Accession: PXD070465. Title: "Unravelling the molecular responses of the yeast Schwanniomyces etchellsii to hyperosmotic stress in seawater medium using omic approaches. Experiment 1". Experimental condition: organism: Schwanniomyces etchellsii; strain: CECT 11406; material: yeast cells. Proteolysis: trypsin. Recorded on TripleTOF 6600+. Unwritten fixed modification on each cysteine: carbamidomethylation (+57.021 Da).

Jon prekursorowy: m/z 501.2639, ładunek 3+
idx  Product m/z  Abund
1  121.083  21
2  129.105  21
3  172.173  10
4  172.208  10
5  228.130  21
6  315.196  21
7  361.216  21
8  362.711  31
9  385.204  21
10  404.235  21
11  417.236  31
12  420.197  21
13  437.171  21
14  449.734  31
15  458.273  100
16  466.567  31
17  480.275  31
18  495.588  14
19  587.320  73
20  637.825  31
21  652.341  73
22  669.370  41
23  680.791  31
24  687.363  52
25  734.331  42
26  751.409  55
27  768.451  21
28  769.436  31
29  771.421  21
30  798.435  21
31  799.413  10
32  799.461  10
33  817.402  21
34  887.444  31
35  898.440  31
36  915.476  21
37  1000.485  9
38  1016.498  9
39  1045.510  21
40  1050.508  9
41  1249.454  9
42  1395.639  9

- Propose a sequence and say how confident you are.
  QVRVEGVM[+15.9949]EPVSR
Posterior probability: 99%

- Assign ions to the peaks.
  [(361.216, "y3"), (449.734, "b8-17^2"), (458.273, "y4"), (495.588, "precursor-17^3"), (587.320, "y5"), (637.825, "y11^2"), (652.341, "b6-17"), (669.370, "b6"), (687.363, "y12^2"), (751.409, "b7-17"), (768.451, "b7"), (898.440, "b8-17"), (915.476, "b8")]

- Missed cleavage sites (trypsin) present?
  It contains 1, located after R3.

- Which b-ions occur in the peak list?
  b6, b7 and b8.

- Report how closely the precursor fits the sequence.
  The expected m/z is 501.2646, making the error -1.3 ppm.

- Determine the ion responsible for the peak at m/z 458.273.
  m/z 458.273 = y4; the last 4 residues (PVSR), charge 1+.